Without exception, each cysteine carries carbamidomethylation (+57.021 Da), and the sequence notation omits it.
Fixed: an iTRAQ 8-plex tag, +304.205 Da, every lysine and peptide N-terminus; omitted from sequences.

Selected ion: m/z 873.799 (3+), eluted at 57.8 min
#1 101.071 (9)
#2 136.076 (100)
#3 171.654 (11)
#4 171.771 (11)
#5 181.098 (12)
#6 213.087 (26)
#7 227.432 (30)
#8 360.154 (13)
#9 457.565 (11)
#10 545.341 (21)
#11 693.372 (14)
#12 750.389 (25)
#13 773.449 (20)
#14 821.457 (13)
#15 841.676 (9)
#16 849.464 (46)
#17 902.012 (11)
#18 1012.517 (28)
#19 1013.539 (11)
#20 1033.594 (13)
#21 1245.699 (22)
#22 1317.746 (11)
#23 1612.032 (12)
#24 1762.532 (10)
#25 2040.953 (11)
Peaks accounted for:
y5	545.341
y7	773.449
y9	1033.594
y11	1245.699
b4	693.372
b5	750.389
b6	849.464
b7	1012.517
internal-PD	213.087
internal-PDF	360.154
immonium Q	101.071
immonium Y	136.076
ID: GTTEGVYYQAPDFLLDAVTVR
Certainty: strong, 90%
Modified residues: only the fixed ones | Formula: C112[13C]7H183N28[15N]O37 | Intensity explained: 67% | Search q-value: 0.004 | Order taken from the database: G1-E4, Y8-A10, P11-D12, F13-L14, L15-D16, A17-R21

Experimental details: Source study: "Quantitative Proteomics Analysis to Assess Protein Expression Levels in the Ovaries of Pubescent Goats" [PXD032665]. Organism(s): Capra hircus. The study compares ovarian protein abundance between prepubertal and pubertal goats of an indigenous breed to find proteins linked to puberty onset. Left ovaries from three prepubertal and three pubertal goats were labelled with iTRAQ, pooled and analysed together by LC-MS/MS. Sample conditions: strain: Anhui white goat; material: ovary; itraq mix: prepubertal and pubertal ovaries. The protease used was trypsin. The mass spectrometer was Q Exactive HF.